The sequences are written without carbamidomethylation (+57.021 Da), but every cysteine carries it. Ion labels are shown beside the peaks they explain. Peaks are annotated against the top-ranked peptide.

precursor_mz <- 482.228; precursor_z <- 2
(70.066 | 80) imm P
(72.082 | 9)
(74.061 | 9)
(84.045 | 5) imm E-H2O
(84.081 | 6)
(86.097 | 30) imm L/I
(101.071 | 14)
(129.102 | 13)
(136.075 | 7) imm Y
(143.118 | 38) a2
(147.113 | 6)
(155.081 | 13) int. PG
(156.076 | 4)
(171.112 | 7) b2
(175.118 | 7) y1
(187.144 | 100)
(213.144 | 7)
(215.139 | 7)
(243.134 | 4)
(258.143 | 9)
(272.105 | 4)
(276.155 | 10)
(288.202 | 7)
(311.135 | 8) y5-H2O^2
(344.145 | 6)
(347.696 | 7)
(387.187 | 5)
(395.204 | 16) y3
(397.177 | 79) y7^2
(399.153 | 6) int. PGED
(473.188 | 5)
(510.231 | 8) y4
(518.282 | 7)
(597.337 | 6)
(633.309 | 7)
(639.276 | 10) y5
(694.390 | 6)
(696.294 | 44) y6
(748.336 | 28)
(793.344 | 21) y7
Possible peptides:
- GIPGEDGYR	99%
Modifications: none; Calculated monoisotopic mass: 962.4458 Da; Cleavages seen: 6 of 8; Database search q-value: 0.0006; Source protein: Collagen alpha-3(VI) chain (COL6A3, P12111); Protein positions: 2053-2061; Protein's organism: Homo sapiens; Precursor neutral mass: 962.441 Da; Residues whose order the peaks leave open: G1-I2, G7-Y8

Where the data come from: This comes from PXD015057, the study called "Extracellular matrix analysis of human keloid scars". organism=Homo sapiens. Experimental condition: material: dermis (de-epithelialized skin); extract: 0.5 M sodium chloride (loosely bound ECM fraction). Enzymatic digestion was performed using trypsin. Acquired on Q Exactive.